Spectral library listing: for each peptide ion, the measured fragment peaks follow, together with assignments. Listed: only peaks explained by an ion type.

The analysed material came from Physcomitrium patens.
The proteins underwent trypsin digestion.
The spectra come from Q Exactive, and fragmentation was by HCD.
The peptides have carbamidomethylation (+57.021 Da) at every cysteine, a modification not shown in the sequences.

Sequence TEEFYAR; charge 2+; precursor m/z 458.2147
102.055;14.3 <imm. E>, 120.081;19.3 <imm. F>, 136.075;30.1 <imm. Y>, 175.119;36.2 <y1>, 203.102;100.0 <a2>, 213.087;6.9 <b2-H2O>, 231.096;44.2 <b2>, 246.158;16.4 <y2>, 392.191;6.3 <y3-NH3>, 409.219;23.2 <y3>,
511.220;7.0 <EFYA internal>, 539.265;8.1 <y4-NH3>, 556.287;45.7 <y4>, 667.321;11.7 <y5-H2O>, 685.332;95.2 <y5>, 814.373;13.3 <y6>
Confidence: high

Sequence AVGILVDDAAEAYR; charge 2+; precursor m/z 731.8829
136.076;30.0 <imm. Y>, 143.118;100.0 <a2>, 157.097;25.6 <VG internal>, 171.112;67.7 <b2>, 175.119;39.3 <y1>, 228.134;77.5 <b3>, 313.223;23.2 <a4>, 341.216;32.4 <b4>, 680.337;31.1 <y6>, 795.366;33.0 <y7>,
910.389;59.2 <y8>, 1009.456;75.3 <y9>, 1122.541;69.1 <y10>
Confidence: high

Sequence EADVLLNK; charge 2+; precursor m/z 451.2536
102.055;19.7 <a1>, 129.102;63.6 <y1-H2O>, 130.086;16.8 <y1-NH3>, 147.113;34.1 <y1>, 173.092;40.6 <a2>, 183.076;46.4 <b2-H2O>, 187.108;41.6 <DV-CO internal>, 199.181;12.8 <LL-CO internal>, 215.103;23.8 <DV internal>, 227.175;14.7 <LL internal>,
228.134;11.9 <LN internal>, 244.129;24.3 <y2-NH3>, 261.155;100.0 <y2>, 298.103;32.8 <b3-H2O>, 328.186;19.3 <DVL internal>, 374.239;69.2 <y3>, 397.170;30.3 <b4-H2O>, 487.323;93.6 <y4>, 586.392;20.2 <y5>, 701.420;32.5 <y6>
Confidence: high